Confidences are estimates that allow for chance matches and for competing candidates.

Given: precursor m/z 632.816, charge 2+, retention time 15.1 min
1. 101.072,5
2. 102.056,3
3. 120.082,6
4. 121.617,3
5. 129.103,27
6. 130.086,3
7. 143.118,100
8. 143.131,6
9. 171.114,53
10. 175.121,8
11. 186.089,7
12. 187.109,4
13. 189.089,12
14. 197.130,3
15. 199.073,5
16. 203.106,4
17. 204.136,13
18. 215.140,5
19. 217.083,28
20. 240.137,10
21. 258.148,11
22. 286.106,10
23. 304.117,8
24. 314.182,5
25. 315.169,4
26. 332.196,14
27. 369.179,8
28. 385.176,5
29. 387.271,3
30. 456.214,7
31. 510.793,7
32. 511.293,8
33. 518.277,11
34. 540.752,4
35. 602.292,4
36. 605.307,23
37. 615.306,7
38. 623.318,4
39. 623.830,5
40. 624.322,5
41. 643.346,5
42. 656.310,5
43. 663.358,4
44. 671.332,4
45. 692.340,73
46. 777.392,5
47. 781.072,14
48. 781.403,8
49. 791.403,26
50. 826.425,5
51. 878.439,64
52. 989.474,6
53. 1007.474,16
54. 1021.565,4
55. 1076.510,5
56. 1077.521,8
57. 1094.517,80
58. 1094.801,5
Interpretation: AVSESVSSWQGK 99%
Mods: none
Chemical formula: C54H85N15O20
Calculated mass: 1263.6095 Da
Backbone bonds with an ion: 9 of 11
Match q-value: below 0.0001
From protein: Multifunctional fusion protein (aroK, A0A8S0WYP1)
Neutral mass: 1263.617 Da
Order not fixed by the main ion series: A1-V2, G11-K12
Labelled peaks:
1. 101.072,5 = immonium Q
2. 102.056,3 = immonium E
3. 120.082,6 = ?
4. 121.617,3 = ?
5. 129.103,27 = y1-18
6. 130.086,3 = y1-17
7. 143.118,100 = a2
8. 143.131,6 = ?
9. 171.114,53 = b2
10. 175.121,8 = ?
11. 186.089,7 = internal QG
12. 187.109,4 = y2-17
13. 189.089,12 = internal SE-28
14. 197.130,3 = ?
15. 199.073,5 = internal SE-18
16. 203.106,4 = ?
17. 204.136,13 = y2
18. 215.140,5 = ?
19. 217.083,28 = internal SE
20. 240.137,10 = b3-18
21. 258.148,11 = b3
22. 286.106,10 = internal SES-18
23. 304.117,8 = internal SES
24. 314.182,5 = y3-18
25. 315.169,4 = y3-17
26. 332.196,14 = y3
27. 369.179,8 = b4-18
28. 385.176,5 = ?
29. 387.271,3 = ?
30. 456.214,7 = b5-18
31. 510.793,7 = ?
32. 511.293,8 = ?
33. 518.277,11 = y4
34. 540.752,4 = ?
35. 602.292,4 = ?
36. 605.307,23 = y5
37. 615.306,7 = ?
38. 623.318,4 = ?
39. 623.830,5 = ?
40. 624.322,5 = ?
41. 643.346,5 = ?
42. 656.310,5 = ?
43. 663.358,4 = ?
44. 671.332,4 = ?
45. 692.340,73 = y6
46. 777.392,5 = ?
47. 781.072,14 = ?
48. 781.403,8 = ?
49. 791.403,26 = y7
50. 826.425,5 = ?
51. 878.439,64 = y8
52. 989.474,6 = y9-18
53. 1007.474,16 = y9
54. 1021.565,4 = ?
55. 1076.510,5 = y10-18
56. 1077.521,8 = ?
57. 1094.517,80 = y10
58. 1094.801,5 = ?

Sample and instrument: The sample material stems from Acididesulfobacillus acetoxydans. Sample details: strain: DSM 29876; material: cells; medium: anoxic basal medium with glycerol and yeast extract; time: mid-exponential phase; treatment: sulfate as electron acceptor (20 mM sulfate). Digestion protease: trypsin. Fragmentation by HCD; spectra measured on Orbitrap Exploris 480.